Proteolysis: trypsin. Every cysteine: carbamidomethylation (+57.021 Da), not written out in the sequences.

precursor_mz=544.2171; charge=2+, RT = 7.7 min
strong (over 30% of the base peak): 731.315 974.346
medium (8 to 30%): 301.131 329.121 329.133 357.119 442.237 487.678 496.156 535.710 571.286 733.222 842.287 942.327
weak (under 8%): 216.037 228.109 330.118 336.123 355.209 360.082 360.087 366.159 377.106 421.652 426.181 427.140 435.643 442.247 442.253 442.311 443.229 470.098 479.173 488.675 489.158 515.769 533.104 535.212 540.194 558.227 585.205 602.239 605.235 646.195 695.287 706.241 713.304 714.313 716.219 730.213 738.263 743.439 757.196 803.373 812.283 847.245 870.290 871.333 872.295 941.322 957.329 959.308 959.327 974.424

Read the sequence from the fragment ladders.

With a charge of 2+, the precursor at m/z 544.2171 amounts to 1086.420 Da as a neutral molecule.

Reading from the C-terminal end, the y series starts at water plus a proton (19.018):
y(n) 355.209: +336.191 = a gap (residues unknown)
y(n) 442.237: +87.028 = S
y(n) 571.286: +129.049 = E
y(n) 731.315: +160.029 = C(+57.02)
y(n) 974.346: +243.031 = Y(+79.97)
Last y ion to whole peptide (MH+): 113.08 = L/I

b series, read from the N-terminus, starting from a proton (1.007):
b(n) 357.119: +356.112 = a gap (residues unknown)
b(n) 646.195: +289.076 = maybe C(+57.02) + E; order not shown
b(n) 733.222: +87.027 = S
b(n) 870.290: +137.068 = H
b(n) 941.322: +71.032 = A
Difference between MH+ less water and the last b ion: 128.09 = K

The matched peptide reads LY(ph)CESHAK and has a calculated mass of 1086.421 Da. Note that the steps do not separate L from I.

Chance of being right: 99%
What each peak is:
y3 355.21
y4 442.24
y5 571.29
y6 731.32
y6++ 366.16
y7 974.35
y7++ 487.68
b2 357.12
b4 646.20
b5 733.22
b6 870.29
b6++ 435.64
b7 941.32
y6-H2O 713.30
y7-NH3 957.33
a2 329.12
a3 489.16
a6 842.29
prec-H2O++ 535.21
prec-NH3++ 535.71